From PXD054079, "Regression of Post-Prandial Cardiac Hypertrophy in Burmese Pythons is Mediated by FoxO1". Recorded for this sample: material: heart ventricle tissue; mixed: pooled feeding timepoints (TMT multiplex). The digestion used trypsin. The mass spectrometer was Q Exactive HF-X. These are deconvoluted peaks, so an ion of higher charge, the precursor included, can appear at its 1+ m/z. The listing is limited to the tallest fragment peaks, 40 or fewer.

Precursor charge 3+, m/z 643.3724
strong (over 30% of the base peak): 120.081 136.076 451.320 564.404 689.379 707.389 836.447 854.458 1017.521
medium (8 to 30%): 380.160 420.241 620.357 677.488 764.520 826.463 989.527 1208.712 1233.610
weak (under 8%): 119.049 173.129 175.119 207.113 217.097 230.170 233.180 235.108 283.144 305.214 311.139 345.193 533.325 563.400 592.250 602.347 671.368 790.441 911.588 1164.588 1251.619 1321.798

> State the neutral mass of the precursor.
Result 1927.095 Da; calc: (m/z − 1.00728) × 3.

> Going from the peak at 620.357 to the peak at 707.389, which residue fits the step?
Gap: 87.032 | Match: serine (S) | Residue mass: 87.032

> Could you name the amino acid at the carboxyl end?
Lysine (K)

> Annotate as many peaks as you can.
- 451.320: y1 +K[+304.2071]
- 564.404: y2 +I
- 677.488: y3 +I
- 764.520: y4 +S
- 911.588: y5 +F
- 420.241: b1 +[+304.2071]-D
- 533.325: b2 +L
- 620.357: b3 +S
- 707.389: b4 +S
- 854.458: b5 +F
- 1017.521: b6 +Y
- 1164.588: b7 +F
- 1251.619: b8 +S
- 602.347: b3-H2O
- 689.379: b4-H2O
- 836.447: b5-H2O
- 1233.610: b8-H2O
- 826.463: a5
- 989.527: a6
- 207.113: internal-SF-CO
- 217.097: internal-SF-H2O
- 235.108: internal-SF
- 283.144: internal-FY-CO
- 311.139: internal-FY
- 120.081: Imm-F
- 136.076: Imm-Y
- 305.214: tag ion

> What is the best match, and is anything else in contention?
{"[+304.2071]-DLSSFYFSIIK[+304.2071]": "99%"}

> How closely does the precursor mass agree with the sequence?
Using the theoretical m/z of 643.3723, one obtains an error of +0.1 ppm.